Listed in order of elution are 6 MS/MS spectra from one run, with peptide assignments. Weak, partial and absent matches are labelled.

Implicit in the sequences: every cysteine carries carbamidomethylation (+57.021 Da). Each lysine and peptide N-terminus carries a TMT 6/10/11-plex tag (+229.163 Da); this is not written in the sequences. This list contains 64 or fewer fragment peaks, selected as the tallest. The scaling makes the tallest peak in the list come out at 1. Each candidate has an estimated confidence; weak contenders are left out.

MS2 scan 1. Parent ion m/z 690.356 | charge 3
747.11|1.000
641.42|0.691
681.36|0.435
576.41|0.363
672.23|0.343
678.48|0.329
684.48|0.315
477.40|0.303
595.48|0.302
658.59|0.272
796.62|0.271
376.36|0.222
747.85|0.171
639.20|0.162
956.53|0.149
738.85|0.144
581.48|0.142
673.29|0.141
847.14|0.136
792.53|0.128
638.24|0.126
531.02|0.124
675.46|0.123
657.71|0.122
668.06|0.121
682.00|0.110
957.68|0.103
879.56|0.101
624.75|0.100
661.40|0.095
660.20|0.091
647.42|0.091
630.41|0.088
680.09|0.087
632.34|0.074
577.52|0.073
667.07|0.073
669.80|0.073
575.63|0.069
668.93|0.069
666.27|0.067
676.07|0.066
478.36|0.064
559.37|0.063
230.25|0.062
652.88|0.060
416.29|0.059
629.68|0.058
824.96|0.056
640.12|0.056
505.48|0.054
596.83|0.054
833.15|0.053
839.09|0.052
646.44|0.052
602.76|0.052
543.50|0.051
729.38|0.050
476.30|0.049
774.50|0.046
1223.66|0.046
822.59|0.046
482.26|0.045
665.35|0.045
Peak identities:
376.36 y1
477.40 y2
478.36 y2 isotope
531.02 b7 2+
559.37 y3-NH3
576.41 y3
577.52 y3 isotope
595.48 b8 2+
639.20 b9 2+
684.48 parent-H2O 3+
747.11 b11 2+
774.50 y5-H2O
792.53 y5
796.62 b12 2+
847.14 b13 2+
879.56 y6
Leading candidate: REENTSNESTDVTK as its M+1 isotope, leaning

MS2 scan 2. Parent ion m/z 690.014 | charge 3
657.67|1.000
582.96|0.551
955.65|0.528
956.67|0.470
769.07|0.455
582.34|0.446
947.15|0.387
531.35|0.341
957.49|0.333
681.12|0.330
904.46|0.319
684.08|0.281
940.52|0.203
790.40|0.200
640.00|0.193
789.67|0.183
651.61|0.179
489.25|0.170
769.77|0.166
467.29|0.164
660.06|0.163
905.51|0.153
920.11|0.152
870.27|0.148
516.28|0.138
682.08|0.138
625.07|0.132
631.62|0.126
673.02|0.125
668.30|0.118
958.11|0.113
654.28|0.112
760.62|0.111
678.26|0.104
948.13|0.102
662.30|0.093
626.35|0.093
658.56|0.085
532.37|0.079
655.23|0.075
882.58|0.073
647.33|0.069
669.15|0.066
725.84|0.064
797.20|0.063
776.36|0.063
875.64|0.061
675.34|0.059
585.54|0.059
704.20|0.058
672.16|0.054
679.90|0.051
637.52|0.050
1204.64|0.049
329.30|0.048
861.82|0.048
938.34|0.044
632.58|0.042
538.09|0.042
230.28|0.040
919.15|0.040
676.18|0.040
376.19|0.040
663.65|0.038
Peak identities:
329.30 b1
489.25 y4
531.35 b3
532.37 b3 isotope
582.34 y8 2+
631.62 b7 2+
640.00 y9 2+
673.02 b8-H2O 2+
684.08 parent-H2O 3+
769.07 y11 2+
790.40 b10 2+
870.27 y13 2+
882.58 b12 2+
904.46 b6
905.51 b6 isotope
947.15 b13 2+
Leading candidate: VSDEEDKTSEGQER as its M+1 isotope, confident
Modified residues: only the fixed ones; Elemental formula: C78[13C]8H141N21[15N]2O35; Bond coverage: 8 of 13; Protein match: Centromere protein C (CENPC, Q03188)

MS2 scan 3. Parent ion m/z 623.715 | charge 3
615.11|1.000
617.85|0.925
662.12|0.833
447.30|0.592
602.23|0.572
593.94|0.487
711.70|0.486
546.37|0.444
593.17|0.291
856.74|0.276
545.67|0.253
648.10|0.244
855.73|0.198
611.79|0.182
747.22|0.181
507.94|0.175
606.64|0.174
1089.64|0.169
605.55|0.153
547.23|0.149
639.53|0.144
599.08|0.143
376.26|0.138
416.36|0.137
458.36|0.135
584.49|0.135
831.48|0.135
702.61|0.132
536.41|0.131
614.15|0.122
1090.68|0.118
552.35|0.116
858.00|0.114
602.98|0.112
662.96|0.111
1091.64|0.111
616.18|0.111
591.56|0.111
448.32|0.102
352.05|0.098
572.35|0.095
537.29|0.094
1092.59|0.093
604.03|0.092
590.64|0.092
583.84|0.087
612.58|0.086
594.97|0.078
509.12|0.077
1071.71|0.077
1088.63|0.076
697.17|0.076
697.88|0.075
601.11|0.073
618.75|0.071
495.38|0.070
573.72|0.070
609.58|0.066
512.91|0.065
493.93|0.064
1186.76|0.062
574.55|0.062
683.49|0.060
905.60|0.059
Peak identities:
352.05 b2 2+
376.26 y1
447.30 y2
448.32 y2 isotope
458.36 b5 2+
507.94 b6 2+
512.91 y8 2+
536.41 b7 2+
546.37 y3
547.23 y3 isotope
583.84 y10 2+
662.12 b9 2+
683.49 y4
702.61 b2 or b10-H2O 2+
711.70 b10 2+
747.22 b11 2+
1071.71 b7
Leading candidate: KDAAAVGNHVAK as its M+1 isotope, confident
Modified residues: only the fixed ones; Elemental formula: C74[13C]12H145N20[15N]3O22; Bond coverage: 9 of 11; Protein match: NEDD8-activating enzyme E1 regulatory subunit (NAE1, Q13564)

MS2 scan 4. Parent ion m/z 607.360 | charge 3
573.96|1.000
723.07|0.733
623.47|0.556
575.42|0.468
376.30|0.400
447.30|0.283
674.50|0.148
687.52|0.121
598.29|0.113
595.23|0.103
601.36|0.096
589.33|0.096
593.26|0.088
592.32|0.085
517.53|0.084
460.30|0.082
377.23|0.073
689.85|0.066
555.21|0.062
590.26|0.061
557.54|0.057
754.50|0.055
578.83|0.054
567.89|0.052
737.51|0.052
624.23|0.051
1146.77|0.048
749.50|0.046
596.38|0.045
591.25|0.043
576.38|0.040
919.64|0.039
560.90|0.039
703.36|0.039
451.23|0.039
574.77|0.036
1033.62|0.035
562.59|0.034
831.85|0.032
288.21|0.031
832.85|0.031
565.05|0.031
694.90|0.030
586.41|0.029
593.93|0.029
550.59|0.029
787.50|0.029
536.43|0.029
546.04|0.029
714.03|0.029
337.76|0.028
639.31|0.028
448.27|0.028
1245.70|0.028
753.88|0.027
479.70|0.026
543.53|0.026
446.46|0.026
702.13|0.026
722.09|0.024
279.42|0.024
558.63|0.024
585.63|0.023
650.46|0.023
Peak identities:
376.30 y1
377.23 y1 isotope
447.30 y2
448.27 y2 isotope
460.30 b6 2+
517.53 b7 2+
536.43 y8 2+
573.96 b8 2+
575.42 y3
576.38 y3 isotope
593.26 a3
601.36 parent-H2O 3+
623.47 b9 2+
674.50 y4
687.52 b10 2+
723.07 b11 2+
749.50 b4
787.50 y5
919.64 b6
1033.62 b7
1146.77 b8
1245.70 b9
Leading candidate: N(+0.98)YIQGINLVQAK, leaning; or NYIQ(+0.98)GINLVQAK, doubtful
Too few site-determining ions to place the modification firmly.
Protein match: Large ribosomal subunit protein bL12m (MRPL12, P52815)

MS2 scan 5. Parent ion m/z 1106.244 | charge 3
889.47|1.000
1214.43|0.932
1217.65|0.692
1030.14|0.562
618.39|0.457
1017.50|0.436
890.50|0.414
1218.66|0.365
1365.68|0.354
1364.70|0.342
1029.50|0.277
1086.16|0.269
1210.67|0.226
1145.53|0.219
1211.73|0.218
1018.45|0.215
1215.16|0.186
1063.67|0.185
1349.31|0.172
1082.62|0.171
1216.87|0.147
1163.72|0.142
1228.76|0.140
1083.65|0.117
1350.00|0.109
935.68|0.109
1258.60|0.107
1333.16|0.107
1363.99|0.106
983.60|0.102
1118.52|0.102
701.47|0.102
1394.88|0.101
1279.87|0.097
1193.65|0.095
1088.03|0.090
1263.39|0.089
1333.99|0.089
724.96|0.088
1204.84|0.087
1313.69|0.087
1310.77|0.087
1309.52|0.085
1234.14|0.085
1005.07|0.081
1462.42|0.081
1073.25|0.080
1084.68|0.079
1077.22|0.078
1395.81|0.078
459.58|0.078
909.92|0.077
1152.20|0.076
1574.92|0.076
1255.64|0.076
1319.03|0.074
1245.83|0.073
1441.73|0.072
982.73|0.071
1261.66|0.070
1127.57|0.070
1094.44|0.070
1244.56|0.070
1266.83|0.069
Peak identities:
618.39 y5
701.47 b5
889.47 y8
890.50 y8 isotope
1017.50 y9
1018.45 y9 isotope
1029.50 b8-H2O or b17 2+
1077.22 b18-H2O 2+
1086.16 b18 2+
1118.52 b9
1127.57 y10-H2O
1145.53 y10
1163.72 y21 2+
1214.43 b20 2+
1217.65 b10
1218.66 b10 isotope
1258.60 y11
1350.00 b23 2+
1364.70 b11
1365.68 b11 isotope
1441.73 b25 2+
1574.92 b13
Leading candidate: TSLAVECGAVFPLLEQLLQQPSSPSCVR as its M+1 isotope, fairly confident
Modified residues: only the fixed ones; Elemental formula: C142[13C]4H240N37[15N]O45S2; Bond coverage: 12 of 27; Protein match: Importin-13 (IPO13, O94829)

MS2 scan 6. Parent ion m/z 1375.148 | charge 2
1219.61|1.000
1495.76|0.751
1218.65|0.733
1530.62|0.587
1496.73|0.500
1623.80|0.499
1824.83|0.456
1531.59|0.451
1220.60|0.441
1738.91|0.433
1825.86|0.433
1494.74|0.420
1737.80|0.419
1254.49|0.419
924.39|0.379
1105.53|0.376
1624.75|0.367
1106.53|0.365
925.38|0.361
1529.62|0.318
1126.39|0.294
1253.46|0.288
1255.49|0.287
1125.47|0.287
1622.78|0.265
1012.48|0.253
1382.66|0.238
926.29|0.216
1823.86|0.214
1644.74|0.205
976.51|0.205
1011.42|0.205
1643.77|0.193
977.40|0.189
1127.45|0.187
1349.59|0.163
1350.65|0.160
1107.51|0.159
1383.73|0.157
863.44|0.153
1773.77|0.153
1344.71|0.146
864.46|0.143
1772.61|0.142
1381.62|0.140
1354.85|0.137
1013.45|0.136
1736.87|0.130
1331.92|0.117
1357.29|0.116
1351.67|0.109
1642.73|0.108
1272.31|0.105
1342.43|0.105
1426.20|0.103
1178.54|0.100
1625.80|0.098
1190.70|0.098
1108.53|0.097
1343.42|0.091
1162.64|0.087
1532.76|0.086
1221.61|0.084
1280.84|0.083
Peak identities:
863.44 b5
924.39 y8
976.51 b6
1011.42 y9
1105.53 b7
1125.47 y10
1190.70 a8
1218.65 b8
1253.46 y11
1349.59 y12-NH3
1350.65 y12-NH3 isotope
1381.62 b9
1494.74 b10
1529.62 y13
1622.78 b11
1642.73 y14
1736.87 b12
1823.86 b13
Leading candidate: DWQGFLELYLQNSPEACDYGL as its M+2 isotope, fairly confident
Modified residues: only the fixed ones; Elemental formula: C122[13C]4H180N27[15N]O39S; Bond coverage: 9 of 20; Protein match: Glutathione S-transferase omega-1 (GSTO1, P78417)

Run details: Sample species: Homo sapiens. The protein sample was treated with trypsin for digestion. The measurements used Orbitrap Fusion Lumos as the mass spectrometer and CID for fragmentation. Fragment m/z values are accurate only to about 0.5.